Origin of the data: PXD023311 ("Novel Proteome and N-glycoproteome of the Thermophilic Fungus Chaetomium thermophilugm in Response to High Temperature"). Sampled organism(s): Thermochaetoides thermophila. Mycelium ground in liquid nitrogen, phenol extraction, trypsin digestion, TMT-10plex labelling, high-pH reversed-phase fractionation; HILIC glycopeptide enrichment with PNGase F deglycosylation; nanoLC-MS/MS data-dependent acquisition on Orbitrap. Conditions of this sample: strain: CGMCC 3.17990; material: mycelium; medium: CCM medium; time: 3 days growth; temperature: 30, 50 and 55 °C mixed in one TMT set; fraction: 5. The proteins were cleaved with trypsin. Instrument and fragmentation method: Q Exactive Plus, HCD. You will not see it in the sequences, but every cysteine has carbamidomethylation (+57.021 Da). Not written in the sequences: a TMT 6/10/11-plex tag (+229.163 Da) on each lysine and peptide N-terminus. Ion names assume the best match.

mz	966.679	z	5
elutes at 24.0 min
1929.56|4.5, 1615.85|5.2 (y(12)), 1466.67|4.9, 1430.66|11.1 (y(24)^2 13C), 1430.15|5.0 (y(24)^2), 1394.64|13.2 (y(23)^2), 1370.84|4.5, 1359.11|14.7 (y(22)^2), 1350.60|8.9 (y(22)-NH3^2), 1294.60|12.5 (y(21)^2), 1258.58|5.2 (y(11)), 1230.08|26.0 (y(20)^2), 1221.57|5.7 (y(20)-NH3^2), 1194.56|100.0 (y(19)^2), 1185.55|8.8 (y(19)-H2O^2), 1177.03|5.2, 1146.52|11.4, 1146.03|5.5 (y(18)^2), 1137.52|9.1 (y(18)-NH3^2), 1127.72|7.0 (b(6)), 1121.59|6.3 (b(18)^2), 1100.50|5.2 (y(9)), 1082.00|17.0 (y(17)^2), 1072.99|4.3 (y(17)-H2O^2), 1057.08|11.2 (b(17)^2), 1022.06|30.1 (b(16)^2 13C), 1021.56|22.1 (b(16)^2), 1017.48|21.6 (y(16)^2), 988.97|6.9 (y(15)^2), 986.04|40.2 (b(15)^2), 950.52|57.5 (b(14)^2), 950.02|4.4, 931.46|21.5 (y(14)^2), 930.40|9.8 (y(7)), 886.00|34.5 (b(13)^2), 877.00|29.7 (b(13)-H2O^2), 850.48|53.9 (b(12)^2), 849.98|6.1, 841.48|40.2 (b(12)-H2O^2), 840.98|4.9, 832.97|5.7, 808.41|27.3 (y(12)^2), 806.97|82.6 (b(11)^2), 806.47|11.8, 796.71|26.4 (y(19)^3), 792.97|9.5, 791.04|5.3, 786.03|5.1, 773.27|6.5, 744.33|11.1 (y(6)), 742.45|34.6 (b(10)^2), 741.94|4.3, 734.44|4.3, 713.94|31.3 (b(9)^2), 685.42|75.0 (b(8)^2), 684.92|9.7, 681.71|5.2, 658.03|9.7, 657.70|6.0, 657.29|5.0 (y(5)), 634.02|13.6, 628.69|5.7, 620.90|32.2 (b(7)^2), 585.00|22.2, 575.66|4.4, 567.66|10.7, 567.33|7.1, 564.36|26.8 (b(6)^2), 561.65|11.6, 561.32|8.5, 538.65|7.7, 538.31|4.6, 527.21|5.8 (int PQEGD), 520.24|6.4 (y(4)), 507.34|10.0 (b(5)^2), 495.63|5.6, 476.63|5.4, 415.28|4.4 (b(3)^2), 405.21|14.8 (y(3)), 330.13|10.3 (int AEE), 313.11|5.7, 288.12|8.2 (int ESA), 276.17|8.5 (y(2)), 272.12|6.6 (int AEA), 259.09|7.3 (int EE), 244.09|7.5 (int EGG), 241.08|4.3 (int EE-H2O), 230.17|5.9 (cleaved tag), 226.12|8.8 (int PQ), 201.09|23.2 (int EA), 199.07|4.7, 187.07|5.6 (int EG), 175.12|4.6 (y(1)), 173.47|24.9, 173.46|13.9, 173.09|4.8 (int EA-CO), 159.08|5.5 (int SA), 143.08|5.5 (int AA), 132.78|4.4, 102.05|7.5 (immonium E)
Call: KLEALNLEGGESAEAAAEEAPQEGDMDKGTGIWSHDETR [99%]
Theoretical neutral mass: 4828.3706 Da; Share of listed intensity explained: 80%; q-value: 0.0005; Taxon: Chaetomium thermophilum; Residues whose order the peaks leave open: K1-E3, A4-L5, M26-D27, G29-T30, G31-I32